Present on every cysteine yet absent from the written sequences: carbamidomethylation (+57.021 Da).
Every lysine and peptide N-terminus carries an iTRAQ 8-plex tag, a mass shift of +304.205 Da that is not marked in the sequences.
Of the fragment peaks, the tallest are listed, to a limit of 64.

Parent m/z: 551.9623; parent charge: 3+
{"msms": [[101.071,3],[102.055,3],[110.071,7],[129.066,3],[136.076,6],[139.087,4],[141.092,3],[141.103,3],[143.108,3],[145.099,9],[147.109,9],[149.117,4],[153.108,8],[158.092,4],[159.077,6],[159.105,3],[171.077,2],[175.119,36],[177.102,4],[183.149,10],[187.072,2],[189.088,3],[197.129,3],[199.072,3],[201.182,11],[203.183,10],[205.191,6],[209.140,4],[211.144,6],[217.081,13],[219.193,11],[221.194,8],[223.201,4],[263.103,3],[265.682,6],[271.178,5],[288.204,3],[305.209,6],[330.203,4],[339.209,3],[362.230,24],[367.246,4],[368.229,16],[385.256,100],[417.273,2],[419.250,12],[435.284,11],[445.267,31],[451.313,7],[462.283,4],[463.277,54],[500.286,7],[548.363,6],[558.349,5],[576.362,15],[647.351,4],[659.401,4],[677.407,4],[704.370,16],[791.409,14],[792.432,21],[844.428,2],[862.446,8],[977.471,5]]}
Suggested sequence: GTITDASGFDPLR [very high, 99%]
Molecular formula: C65[13C]7H116N19[15N]O24
Intensity explained: 71%
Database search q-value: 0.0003
Precursor neutral mass: 1652.865 Da
Peak identities: 175.119 -> y1; 288.204 -> y2; 385.256 -> y3; 500.286 -> y4; 647.351 -> y5; 704.370 -> y6; 791.409 -> y7; 862.446 -> y8; 977.471 -> y9; 362.230 -> b1; 463.277 -> b2; 576.362 -> b3; 677.407 -> b4; 792.432 -> b5; 158.092 -> y1-NH3; 271.178 -> y2-NH3; 367.246 -> y3-H2O; 368.229 -> y3-NH3; 844.428 -> y8-H2O; 445.267 -> b2-H2O; 558.349 -> b3-H2O; 659.401 -> b4-H2O; 435.284 -> a2; 548.363 -> a3; 159.077 -> int(AS); 183.149 -> int(PL-CO); 187.072 -> int(DA); 189.088 -> int(TD-CO); 199.072 -> int(TD-H2O); 211.144 -> int(PL); 217.081 -> int(TD); 263.103 -> int(FD)

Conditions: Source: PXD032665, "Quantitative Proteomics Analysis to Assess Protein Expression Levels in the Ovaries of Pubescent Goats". Sample origin: Capra hircus. The proteins underwent trypsin digestion. Instrument of acquisition: Q Exactive HF.